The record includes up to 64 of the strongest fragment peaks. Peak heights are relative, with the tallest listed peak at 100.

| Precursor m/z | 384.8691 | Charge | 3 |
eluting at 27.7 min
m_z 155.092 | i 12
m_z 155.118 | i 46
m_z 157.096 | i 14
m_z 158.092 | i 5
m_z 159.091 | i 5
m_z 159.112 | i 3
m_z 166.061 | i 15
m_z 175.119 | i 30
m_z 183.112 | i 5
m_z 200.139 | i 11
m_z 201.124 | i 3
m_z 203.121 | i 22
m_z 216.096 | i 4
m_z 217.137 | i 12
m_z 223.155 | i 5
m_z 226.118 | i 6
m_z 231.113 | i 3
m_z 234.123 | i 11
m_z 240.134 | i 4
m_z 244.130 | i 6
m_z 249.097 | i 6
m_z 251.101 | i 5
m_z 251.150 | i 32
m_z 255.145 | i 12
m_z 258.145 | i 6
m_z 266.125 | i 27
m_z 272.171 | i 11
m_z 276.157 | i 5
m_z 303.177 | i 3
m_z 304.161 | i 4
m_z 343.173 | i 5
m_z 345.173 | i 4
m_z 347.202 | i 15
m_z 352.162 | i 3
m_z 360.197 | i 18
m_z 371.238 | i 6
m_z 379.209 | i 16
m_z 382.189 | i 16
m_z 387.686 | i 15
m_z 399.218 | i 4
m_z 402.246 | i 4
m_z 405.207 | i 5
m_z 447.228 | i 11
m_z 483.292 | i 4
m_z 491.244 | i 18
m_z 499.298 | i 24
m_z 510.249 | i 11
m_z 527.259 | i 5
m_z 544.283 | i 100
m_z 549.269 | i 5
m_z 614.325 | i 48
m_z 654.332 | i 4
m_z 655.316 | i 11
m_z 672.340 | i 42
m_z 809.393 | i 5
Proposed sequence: VMIHQPSGGAR (0.99)
PTMs: none
Monoisotopic mass: 1151.5870 Da
Cleavages seen: 9 of 10
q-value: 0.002
Order not shown by the fragments: G9-A10
Ion assignments: 158.092: y_1-NH3, 175.119: y_1, 203.121: a_2, 231.113: b_2, 303.177: y_3, 343.173: y_4-NH3, 345.173: b_6-NH3^2, 360.197: y_4, 379.209: int(IHQ), 382.189: int(MIH), 405.207: y_8^2, 447.228: y_5, 510.249: int(MIHQ), 527.259: y_10^2, 544.283: y_6, 654.332: y_7-H2O, 655.316: y_7-NH3, 672.340: y_7, 809.393: y_8

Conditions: The protease used was trypsin. Measured on Q Exactive.